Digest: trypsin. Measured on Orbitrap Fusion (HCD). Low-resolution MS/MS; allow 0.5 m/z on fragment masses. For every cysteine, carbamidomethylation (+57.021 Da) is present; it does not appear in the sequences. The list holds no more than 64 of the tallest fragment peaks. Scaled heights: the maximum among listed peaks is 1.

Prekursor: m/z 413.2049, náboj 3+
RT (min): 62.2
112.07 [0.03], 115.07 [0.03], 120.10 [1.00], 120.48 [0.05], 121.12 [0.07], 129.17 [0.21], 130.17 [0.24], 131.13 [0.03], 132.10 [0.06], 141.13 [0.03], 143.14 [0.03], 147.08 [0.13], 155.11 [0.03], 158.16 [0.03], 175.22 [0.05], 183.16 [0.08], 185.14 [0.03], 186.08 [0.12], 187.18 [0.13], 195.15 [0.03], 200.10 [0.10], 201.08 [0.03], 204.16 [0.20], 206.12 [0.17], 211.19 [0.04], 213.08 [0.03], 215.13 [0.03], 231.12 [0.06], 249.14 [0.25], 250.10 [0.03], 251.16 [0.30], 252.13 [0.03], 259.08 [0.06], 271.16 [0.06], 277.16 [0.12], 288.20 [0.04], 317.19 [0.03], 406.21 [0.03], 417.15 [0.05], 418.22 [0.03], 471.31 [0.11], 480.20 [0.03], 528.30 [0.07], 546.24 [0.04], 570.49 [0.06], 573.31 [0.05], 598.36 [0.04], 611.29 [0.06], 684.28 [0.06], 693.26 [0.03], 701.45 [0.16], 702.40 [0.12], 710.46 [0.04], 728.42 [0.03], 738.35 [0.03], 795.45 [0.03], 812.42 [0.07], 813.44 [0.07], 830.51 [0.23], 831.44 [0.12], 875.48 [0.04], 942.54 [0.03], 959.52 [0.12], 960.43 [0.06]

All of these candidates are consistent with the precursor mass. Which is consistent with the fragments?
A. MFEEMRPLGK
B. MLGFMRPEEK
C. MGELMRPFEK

Answer: A

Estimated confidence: confident
Fragment ions: Imm-F at 120.10; y1-H2O at 129.17; y1-NH3 at 130.17; y1 at 147.08; y2-H2O at 186.08; y2-NH3 at 187.18; y2 at 204.16; a2 at 251.16; y3 at 317.19; y8-H2O++ at 471.31; b9++ at 546.24; y5 at 570.49; y6 at 701.45; y7-H2O at 812.42; y7 at 830.51; y7 M+1 at 831.44; y8-NH3 at 942.54; y8 at 959.52; y8 M+1 at 960.43